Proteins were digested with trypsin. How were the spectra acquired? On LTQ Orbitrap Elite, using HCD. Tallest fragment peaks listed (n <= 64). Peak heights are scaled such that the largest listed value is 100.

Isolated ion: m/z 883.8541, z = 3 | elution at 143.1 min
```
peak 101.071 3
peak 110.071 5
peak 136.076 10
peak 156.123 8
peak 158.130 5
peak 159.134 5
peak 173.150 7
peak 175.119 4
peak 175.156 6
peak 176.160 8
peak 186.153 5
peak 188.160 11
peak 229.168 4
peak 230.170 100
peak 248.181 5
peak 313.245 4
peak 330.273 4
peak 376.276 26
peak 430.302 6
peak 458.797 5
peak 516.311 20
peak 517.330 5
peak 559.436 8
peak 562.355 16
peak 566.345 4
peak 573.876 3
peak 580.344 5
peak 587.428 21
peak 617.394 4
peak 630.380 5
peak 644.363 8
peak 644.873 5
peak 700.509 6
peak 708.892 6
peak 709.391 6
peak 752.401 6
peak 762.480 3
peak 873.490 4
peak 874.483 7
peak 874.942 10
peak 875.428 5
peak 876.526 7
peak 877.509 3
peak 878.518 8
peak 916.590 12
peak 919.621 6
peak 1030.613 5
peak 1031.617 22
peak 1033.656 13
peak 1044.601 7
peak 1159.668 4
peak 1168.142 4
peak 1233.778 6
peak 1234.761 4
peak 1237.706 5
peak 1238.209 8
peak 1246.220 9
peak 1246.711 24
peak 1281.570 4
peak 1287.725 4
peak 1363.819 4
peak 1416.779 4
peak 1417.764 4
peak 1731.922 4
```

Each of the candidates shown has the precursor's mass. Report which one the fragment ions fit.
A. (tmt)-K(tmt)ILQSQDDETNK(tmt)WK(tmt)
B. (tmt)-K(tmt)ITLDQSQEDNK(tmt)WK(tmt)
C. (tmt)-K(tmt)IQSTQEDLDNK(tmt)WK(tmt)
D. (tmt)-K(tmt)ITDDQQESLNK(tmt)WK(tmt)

(D)

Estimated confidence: 0.99
Fragment annotation: whole tag at 230.17; y1 at 376.28; b5 at 1031.62; b1 at 587.43; b5(2+) at 516.31; y2 at 562.36; y4 at 1033.66; b4 at 916.59; b7(2+) at 644.36; a1 at 559.44; b12(2+) at 1044.60; b8(2+)+i at 709.39; y6 at 1233.78; b8(2+) at 708.89; y3 at 919.62; b9(2+) at 752.40; b2 at 700.51; b6(2+) at 580.34; y4(2+) at 517.33; b4(2+) at 458.80; b6 at 1159.67; b8 at 1416.78; b7 at 1287.73; y6(2+) at 617.39; Imm-Q at 101.07; y5(2+) at 573.88